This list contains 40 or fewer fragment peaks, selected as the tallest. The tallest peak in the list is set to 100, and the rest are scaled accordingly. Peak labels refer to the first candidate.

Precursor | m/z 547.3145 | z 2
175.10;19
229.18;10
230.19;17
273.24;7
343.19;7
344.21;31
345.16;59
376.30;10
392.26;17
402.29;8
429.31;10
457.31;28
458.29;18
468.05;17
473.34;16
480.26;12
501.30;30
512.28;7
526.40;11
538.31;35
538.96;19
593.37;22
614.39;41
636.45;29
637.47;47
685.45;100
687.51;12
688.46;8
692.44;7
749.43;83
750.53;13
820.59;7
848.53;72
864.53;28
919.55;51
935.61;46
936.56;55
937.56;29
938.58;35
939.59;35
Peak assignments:
- 175.10: y1 +R
- 480.26: y4 +AYA
- 593.37: y5 +L
- 692.44: y6 +V
- 749.43: y7 +G
- 345.16: b1 +(tmt)-D
- 402.29: b2 +G
- 501.30: b3 +V
- 614.39: b4 +L
- 685.45: b5 +A
- 848.53: b6 +Y
- 919.55: b7 +A
- 229.18: y2-17
- 392.26: y3-17
- 473.34: a3
- 820.59: a6
- 538.31: precursor-18^2+
- 750.53: y7 isotope
Call: (tmt)-DGVLAYAR, probability 99%
Modifications: a TMT 6/10/11-plex tag on the N-terminus | Theoretical neutral mass: 1092.6130 Da | Precursor error: +1.3 ppm | Bonds covered: 7 of 7 | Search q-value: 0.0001 | Protein match: Protein RRP5 homolog (PDCD11, Q14690) | Position in protein: 388-395 | Measured neutral mass: 1092.614 Da | Stretches of unproven order: none

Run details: The sample comes from Homo sapiens. Sample details: run type: fraction series; strain: Jurkat; material: cells; health: T-cell acute lymphoblastic leukemia cell line; time: 4 hours; tmt channels: vehicle (DMSO) x3, ALV1 1 µM, ALV2 1 µM; fraction: 8. Proteolysis: trypsin. Acquired on Orbitrap Fusion Lumos with CID. The fragment scans are low resolution (about ±0.5 m/z).